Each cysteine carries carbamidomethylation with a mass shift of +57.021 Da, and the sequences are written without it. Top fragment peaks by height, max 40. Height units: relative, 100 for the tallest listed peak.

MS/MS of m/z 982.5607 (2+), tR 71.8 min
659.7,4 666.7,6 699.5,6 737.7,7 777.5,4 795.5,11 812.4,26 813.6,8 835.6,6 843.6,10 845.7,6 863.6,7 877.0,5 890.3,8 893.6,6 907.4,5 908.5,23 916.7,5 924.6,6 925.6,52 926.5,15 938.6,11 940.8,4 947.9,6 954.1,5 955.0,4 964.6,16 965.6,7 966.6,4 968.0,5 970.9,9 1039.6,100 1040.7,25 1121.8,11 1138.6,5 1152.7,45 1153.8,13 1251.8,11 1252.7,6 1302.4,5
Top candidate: ITNIQEILPVLEQVVQQ
Probability correct: 0.65
Fragment annotation:
m/z 1039.6: y9
m/z 925.6: b8
m/z 1152.7: y10
m/z 812.4: b7
m/z 1040.7: y9 isotope
m/z 908.5: b8-17
m/z 926.5: b8 isotope
m/z 1153.8: y10 isotope
m/z 795.5: b7-17
m/z 1121.8: b10
m/z 843.6: y7
m/z 813.6: b7 isotope
m/z 699.5: b6
m/z 924.6: y8-18

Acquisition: organism=Bacillus subtilis subsp. subtilis str. 168. Proteolytic enzyme: trypsin. Fragmentation | CID. Fragments were measured at unit resolution, so match them within 0.5 m/z.